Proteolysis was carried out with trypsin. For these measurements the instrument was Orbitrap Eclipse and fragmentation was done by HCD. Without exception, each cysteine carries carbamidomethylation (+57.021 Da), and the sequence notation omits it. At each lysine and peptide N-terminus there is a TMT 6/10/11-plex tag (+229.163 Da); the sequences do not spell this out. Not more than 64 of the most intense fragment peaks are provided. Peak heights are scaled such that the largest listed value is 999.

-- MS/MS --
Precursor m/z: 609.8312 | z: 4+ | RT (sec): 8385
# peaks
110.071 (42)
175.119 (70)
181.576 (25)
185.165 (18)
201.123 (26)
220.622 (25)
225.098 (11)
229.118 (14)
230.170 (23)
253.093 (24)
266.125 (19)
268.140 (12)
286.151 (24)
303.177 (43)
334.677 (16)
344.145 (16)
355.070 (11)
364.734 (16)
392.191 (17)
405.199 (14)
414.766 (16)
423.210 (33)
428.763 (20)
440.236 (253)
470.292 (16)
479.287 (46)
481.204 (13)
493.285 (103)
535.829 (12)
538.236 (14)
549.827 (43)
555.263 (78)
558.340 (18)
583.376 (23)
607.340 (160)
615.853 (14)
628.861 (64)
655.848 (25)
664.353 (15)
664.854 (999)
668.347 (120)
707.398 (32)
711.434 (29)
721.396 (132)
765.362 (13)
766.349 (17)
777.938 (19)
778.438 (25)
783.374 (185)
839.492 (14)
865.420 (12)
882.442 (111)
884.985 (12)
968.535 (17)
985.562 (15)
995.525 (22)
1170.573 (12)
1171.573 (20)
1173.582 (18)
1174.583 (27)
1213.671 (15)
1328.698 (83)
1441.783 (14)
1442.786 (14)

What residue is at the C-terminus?
Arginine, i.e. R.

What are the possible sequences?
{"TRLQQELDDLLVDLDHQR": "99%"}

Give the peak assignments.
110.071 (imm H), 175.119 (y1), 201.123 (int(LD-CO)), 220.622 (y3++), 225.098 (int(DH-CO)), 229.118 (int(LD)), 230.170 (cleaved tag), 253.093 (int(DH)), 266.125 (int(HQ)), 286.151 (y2-NH3), 303.177 (y2), 334.677 (y5++), 344.145 (int(LDD)), 364.734 (b4++), 392.191 (y6++), 423.210 (y3-NH3), 428.763 (b5++), 440.236 (y3), 470.292 (b2-NH3), 481.204 (int(DLDH)), 493.285 (b6++), 538.236 (y4-NH3), 549.827 (b7++), 555.263 (y4), 583.376 (b3-NH3), 607.340 (b8++), 655.848 (b9-H2O++), 664.854 (b9++), 668.347 (y5), 711.434 (b4-NH3), 721.396 (b10++), 765.362 (y6-H2O), 766.349 (y6-NH3), 777.938 (b11++), 778.438 (b11++ M+1), 783.374 (y6), 839.492 (b5-NH3), 865.420 (y7-NH3), 882.442 (y7), 884.985 (b13++), 968.535 (b6-NH3), 985.562 (b6), 995.525 (y8), 1213.671 (b8), 1328.698 (b9), 1441.783 (b10), 1442.786 (b10 M+1)

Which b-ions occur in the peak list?
b4, b5, b6, b7, b8, b9, b10, b11 and b13.

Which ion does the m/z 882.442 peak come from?
The ion observed at m/z 882.442 is y7. It represents the last 7 residues (VDLDHQR), charge 1+.

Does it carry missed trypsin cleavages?
Cleavage was missed after R2, for a total of 1.